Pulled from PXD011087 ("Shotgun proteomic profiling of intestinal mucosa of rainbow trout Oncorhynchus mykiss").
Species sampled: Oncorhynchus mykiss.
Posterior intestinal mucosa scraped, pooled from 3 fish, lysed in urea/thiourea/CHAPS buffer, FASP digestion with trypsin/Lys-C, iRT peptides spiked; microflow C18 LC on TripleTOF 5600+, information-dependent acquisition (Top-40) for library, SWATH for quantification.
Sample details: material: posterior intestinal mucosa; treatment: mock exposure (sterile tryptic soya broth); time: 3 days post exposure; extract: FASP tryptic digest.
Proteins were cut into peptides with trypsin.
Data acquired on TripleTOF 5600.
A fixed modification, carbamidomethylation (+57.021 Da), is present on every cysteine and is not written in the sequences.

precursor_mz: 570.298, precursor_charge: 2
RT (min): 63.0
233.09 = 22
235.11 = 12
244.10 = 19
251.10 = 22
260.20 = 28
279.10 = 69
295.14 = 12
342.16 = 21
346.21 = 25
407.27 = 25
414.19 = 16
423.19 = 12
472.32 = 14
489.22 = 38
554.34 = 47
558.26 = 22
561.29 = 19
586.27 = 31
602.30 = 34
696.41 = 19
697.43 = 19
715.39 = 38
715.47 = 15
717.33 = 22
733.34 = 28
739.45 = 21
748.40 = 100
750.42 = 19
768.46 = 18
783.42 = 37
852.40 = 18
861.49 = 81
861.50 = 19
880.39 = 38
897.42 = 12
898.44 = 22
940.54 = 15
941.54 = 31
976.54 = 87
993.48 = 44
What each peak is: 251.10 a2, 260.20 y2, 279.10 b2, 342.16 int GHF, 346.21 y5^2, 407.27 y3, 489.22 int GHFF, 554.34 y4, 561.29 precursor-H2O^2, 586.27 b5, 733.34 b6, 748.40 y6, 861.50 y7, 880.39 b7, 976.54 y8, 993.48 b8
Candidates, best first: {"YDLGHFFIK": "99%"}
Monoisotopic mass: 1138.5811 Da; Source protein: Biliverdin reductase B (LOC110503591, A0A8C7VVJ4); Position in protein: 180-188; Taxon: Oncorhynchus mykiss; Neutral mass: 1138.581 Da; Order not shown by the fragments: none